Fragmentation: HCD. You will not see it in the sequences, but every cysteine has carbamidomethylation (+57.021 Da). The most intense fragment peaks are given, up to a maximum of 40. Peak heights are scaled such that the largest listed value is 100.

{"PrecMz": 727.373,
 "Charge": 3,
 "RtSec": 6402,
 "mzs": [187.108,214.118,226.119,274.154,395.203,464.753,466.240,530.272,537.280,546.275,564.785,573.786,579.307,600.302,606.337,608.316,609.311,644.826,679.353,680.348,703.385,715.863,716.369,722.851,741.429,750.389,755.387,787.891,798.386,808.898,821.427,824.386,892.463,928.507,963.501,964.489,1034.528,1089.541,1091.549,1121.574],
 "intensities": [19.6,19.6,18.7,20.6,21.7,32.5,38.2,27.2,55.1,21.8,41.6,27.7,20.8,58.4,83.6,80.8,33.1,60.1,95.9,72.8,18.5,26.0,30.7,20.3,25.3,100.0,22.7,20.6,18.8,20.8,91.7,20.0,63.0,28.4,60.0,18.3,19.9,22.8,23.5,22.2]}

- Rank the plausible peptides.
  1) AGLHNIPPQMSAAAAAAAAAYGR, 99%

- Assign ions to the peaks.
  214.118	int(AAA)
226.119	int(PQ)
395.203	y3+
464.753	b9++
466.240	y4+
530.272	b10++
537.280	y5+
564.785	b11-H2O++
573.786	b11++
600.302	b12-H2O++
606.337	b6+
608.316	y6+
609.311	b12++
644.826	b13++
679.353	y7+
680.348	b14++
703.385	b7+
715.863	b15++
716.369	b15++ M+1
750.389	y8+
787.891	y17++
821.427	y9+
892.463	y10+
928.507	b9+
963.501	y11+
1034.528	y12+
1121.574	y13+

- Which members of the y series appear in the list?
  y3, y4, y5, y6, y7, y8, y9, y10, y11, y12, y13 and y17.